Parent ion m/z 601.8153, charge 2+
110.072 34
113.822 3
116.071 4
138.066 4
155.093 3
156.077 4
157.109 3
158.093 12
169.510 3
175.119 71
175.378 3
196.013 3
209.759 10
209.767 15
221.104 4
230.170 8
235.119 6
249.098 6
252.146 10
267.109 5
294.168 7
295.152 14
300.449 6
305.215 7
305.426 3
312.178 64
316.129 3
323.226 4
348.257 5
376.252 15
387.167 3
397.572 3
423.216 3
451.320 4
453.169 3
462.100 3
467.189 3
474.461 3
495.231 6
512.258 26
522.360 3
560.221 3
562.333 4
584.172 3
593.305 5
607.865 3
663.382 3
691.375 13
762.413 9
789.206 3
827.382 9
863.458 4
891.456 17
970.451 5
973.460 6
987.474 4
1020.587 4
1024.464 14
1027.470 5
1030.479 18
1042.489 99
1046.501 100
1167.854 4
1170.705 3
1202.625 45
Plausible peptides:
1) [TMTpro]-AWEAEHR | 0.99
Modified residues: a TMTpro tag on the N-terminus; Chemical formula: C47[13C]7H80N14[15N]2O15; Bonds covered: 6 of 6; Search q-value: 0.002; Precursor neutral mass: 1201.616 Da; Residues whose order the peaks leave open: none
Peak assignments: y1+ 175.119, y2+ 312.178, precursor+ 1202.625, Imm-H 110.072, y4+ 512.258, b5+ 891.456, b1+ 376.252, y2-NH3+ 295.152, b3+ 691.375, y1-NH3+ 158.093, y6+ 827.382, b4+ 762.413, y2-H2O+ 294.168, tag ion 305.215, y4-NH3+ 495.231, a1+ 348.257, precursor-NH3++ 593.305, a5+ 863.458, b2+ 562.333, internal WEA 387.167, y1-H2O+ 157.109, internal EAEH 467.189, a3+ 663.382

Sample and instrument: In terms of species, the sample is from Homo sapiens. enzyme=trypsin. The peptides were measured on Q Exactive HF-X. Multiply charged fragments may be listed at their singly charged m/z, since the data were charge-deconvoluted.